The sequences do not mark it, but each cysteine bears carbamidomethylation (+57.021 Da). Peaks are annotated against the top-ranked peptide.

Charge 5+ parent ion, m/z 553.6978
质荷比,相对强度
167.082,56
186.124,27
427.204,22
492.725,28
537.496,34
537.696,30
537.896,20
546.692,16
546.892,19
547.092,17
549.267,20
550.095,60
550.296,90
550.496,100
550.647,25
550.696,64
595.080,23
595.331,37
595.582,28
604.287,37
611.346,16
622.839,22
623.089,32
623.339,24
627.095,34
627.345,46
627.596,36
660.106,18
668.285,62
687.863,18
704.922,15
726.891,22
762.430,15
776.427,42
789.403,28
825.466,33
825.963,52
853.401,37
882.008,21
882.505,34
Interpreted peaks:
y5+	668.29
y7+ +GK	853.40
y7++	427.20
y8++ +M	492.73
y9++ +L	549.27
y5-CH4SO+	604.29
y7-CH4SO+	789.40
b13-NH3++	726.89
b14-NH3++	776.43
b15-H2O++	825.47
b15-NH3++	825.96
b16-H2O++	882.01
b16-NH3++	882.51
precursor-H2O^5	550.10
precursor-NH3^5	550.30
precursor-NH3^5 isotope	550.50
precursor-NH3^5 2nd isotope	550.70
Leading candidate: QMQNIRTSLRGLAVVLMGKNTM(+15.99)MR (speculative, 35%); else QMQNIRTSLRGLAVVLMGKNTMM(+15.99)R (speculative, 25%)
Observed mass: 2763.453 Da

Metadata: The sample was sourced from Drosophila melanogaster. Sample details: material: ovary; genotype: transgenic Zucchini-TurboID; treatment: bait: Zucchini-TurboID; extract: streptavidin-enriched biotinylated peptides. Digestion protease: trypsin. Tandem mass spectra were obtained on Orbitrap Eclipse by means of HCD fragmentation.